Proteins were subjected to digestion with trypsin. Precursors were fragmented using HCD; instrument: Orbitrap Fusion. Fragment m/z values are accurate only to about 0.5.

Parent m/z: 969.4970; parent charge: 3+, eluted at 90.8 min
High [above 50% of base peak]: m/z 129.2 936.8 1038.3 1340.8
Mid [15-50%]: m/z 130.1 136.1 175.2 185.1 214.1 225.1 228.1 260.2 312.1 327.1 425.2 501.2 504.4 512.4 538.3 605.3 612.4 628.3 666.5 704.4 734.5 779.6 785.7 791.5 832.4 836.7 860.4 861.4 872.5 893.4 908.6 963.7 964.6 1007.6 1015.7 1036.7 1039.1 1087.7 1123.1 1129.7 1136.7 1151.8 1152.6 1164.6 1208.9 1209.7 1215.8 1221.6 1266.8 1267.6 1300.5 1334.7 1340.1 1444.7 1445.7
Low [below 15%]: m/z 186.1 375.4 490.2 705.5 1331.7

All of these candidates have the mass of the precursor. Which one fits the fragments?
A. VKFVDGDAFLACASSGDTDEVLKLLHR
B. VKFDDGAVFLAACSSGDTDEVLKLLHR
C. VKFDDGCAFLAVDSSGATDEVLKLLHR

B
b and y ions that find a matching peak: 20 for A, 25 for B and 20 for C.

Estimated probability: 99%
Peak assignments: 175.2: y1, 228.1: b2, 312.1: y2, 375.4: b3, 425.2: y3, 490.2: b4 or b9^2, 504.4: y8^2, 538.3: y4, 605.3: b5, 612.4: y10^2, 666.5: y5, 779.6: y6, 785.7: y14^2, 832.4: b8, 872.5: y16^2, 936.8: y26^3, 963.7: parent-H2O^3, 1007.6: y8, 1038.3: y19^2, 1087.7: y20^2, 1123.1: y21^2, 1151.8: y22^2, 1266.8: y24^2, 1340.1: y25^2